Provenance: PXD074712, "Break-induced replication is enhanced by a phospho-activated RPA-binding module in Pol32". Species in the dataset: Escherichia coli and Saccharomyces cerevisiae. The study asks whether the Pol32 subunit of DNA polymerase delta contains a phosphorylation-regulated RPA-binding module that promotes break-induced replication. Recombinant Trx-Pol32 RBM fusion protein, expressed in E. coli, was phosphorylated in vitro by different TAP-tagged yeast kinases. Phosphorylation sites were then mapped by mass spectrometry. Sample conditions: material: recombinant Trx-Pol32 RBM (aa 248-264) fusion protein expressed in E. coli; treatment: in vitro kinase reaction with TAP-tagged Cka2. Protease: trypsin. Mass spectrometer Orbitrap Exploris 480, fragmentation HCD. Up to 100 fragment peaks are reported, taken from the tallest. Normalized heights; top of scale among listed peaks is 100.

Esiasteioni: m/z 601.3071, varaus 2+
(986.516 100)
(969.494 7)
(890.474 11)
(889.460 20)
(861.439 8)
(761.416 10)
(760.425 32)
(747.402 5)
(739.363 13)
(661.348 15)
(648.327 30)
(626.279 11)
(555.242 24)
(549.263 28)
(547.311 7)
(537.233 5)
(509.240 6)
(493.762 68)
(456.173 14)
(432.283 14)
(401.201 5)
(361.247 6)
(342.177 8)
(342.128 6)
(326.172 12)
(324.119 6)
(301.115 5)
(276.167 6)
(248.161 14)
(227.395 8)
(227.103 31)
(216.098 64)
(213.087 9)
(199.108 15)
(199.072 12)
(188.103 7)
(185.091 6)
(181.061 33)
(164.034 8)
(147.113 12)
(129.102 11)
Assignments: y1 +K 147.113; y2 +T 248.161; y3 +I 361.247; y4 +A 432.283; y5 +D 547.311; y6 +N 661.348; y7 +V 760.425; y8 +E 889.460; y9 +P 986.516; y9 2+ 493.762; b2 +SQ 216.098; y1-H2O 129.102; y9-NH3 969.494; b2-NH3 199.072; a2 188.103; int PE-CO 199.108; int PE 227.103; int NDA 301.115; int PEV 326.172; int DAIT 401.201; int PEVND 555.242; int PEVNDA 626.279
Proposed sequence: SQPEVNDAITK [99%]
Elemental formula: C50H84N14O20
Bonds covered: 9 of 10
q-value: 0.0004
Species: Escherichia coli